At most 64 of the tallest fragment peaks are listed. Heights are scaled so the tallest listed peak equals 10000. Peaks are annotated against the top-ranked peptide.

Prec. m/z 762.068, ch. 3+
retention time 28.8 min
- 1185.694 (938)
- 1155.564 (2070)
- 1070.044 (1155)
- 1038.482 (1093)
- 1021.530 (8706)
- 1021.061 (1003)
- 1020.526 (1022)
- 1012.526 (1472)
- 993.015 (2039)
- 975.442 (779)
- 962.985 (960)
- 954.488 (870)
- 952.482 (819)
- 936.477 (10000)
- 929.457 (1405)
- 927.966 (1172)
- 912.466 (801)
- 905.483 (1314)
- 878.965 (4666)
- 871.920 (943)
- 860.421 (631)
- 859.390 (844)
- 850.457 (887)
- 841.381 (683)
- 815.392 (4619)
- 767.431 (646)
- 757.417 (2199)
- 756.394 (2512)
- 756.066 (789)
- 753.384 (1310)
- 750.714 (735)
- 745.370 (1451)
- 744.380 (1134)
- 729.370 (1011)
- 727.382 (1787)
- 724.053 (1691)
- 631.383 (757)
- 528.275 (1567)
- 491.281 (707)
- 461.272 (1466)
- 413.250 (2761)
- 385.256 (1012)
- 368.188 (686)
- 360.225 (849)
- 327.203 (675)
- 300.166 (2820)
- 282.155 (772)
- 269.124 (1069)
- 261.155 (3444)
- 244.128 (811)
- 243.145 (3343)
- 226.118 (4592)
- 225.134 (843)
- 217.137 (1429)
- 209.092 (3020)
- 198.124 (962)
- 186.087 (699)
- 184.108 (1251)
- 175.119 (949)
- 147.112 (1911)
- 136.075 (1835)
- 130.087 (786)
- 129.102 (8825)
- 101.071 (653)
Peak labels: 101.071 (immonium Q), 129.102 (y1-H2O), 130.087 (y1-NH3), 147.112 (y1), 198.124 (b4-H2O(2+)), 225.134 (b2-H2O), 226.118 (b2-NH3), 243.145 (b2), 244.128 (y2-NH3), 261.155 (y2), 282.155 (b3-H2O), 300.166 (b3), 360.225 (y3), 385.256 (a4), 413.250 (b4), 461.272 (y4), 528.275 (b5), 631.383 (y6), 724.053 (y21(3+)), 756.066 (precursor-H2O(3+)), 756.394 (precursor-NH3(3+)), 757.417 (y14(2+)), 850.457 (y16(2+)), 878.965 (y17(2+)), 912.466 (b18(2+)), 927.966 (y18-NH3(2+)), 936.477 (y18(2+)), 954.488 (b19-NH3(2+)), 962.985 (b19(2+)), 993.015 (y19(2+)), 1012.526 (b20(2+)), 1021.530 (y20(2+)), 1185.694 (y11)
Match: NKGIN(deam)GADAQEALDRVGITVNK 0.99
PTMs: deamidation on N5 | Matched intensity: 67% | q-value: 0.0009 | Taxon: Akkermansia muciniphila | Measured neutral mass: 2283.182 Da

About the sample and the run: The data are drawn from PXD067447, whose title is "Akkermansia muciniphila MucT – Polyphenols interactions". The sample was sourced from Akkermansia muciniphila ATCC BAA-835. Recorded for this sample: strain: MucT (ATCC BAA-835); material: cells; medium: basal medium; treatment: vehicle control; time: 21 h. Enzyme: trypsin. Spectra from Orbitrap Exploris 480, fragmentation method HCD.